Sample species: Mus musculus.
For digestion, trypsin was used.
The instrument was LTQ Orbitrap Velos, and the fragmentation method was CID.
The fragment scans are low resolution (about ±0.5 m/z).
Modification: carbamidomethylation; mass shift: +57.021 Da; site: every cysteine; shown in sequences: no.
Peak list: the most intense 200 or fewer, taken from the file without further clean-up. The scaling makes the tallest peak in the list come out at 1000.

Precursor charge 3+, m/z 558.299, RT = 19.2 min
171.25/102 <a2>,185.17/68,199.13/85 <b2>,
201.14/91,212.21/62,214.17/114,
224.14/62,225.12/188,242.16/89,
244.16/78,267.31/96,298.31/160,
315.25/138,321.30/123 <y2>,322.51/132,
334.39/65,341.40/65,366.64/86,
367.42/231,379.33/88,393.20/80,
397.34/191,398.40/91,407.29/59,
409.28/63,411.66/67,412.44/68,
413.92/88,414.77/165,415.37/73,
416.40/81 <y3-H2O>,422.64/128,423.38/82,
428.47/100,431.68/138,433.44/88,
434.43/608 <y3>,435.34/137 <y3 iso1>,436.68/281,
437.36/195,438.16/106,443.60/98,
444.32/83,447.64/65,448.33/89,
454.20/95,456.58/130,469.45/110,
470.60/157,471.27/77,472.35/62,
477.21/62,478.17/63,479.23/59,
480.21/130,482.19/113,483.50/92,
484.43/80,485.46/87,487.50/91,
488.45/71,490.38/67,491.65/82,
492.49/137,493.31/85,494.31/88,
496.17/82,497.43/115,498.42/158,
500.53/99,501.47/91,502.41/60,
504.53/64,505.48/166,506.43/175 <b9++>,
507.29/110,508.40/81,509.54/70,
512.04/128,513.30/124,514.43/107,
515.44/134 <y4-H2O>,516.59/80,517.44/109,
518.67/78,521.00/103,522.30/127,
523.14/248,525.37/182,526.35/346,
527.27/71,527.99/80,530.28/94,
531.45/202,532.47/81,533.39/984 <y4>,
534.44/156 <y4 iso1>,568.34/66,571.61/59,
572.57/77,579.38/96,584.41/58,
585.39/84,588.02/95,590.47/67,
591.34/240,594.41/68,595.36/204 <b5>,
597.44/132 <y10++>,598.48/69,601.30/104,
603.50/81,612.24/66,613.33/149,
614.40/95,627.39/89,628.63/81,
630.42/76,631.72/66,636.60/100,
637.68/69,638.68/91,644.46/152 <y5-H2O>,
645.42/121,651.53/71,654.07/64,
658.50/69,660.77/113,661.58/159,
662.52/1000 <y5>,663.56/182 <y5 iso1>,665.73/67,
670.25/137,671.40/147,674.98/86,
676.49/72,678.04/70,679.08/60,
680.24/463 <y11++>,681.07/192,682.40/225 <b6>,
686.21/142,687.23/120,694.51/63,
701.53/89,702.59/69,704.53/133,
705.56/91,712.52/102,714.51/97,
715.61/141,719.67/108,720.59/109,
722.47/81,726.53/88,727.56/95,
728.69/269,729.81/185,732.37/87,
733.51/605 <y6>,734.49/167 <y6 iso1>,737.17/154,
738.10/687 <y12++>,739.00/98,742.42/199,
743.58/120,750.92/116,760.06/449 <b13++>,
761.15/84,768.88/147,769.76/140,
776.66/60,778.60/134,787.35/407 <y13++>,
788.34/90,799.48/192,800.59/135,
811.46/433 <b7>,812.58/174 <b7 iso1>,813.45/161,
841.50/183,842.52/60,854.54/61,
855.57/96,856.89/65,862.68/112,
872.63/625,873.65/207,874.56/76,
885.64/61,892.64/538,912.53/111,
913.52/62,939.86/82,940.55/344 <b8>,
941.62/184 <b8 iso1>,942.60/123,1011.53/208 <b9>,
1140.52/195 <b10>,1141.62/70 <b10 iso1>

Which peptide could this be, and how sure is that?
VVDR[Label:13C(6)15N(4)]DSEEAEVIR[Label:13C(6)15N(4)]K[Label:13C(6)15N(2)]
Confidence in the match: near certain
Alternatives: none in contention

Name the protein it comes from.
Poly [ADP-ribose] polymerase 1 (Parp1, P11103), residues 802 to 815.

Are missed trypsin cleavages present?
None were missed.

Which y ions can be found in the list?
y2, y3, y4, y5, y6, y10, y11, y12 and y13.

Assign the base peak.
m/z 662.52, ion y5, the last 5 residues (EVIRK), charge 1+.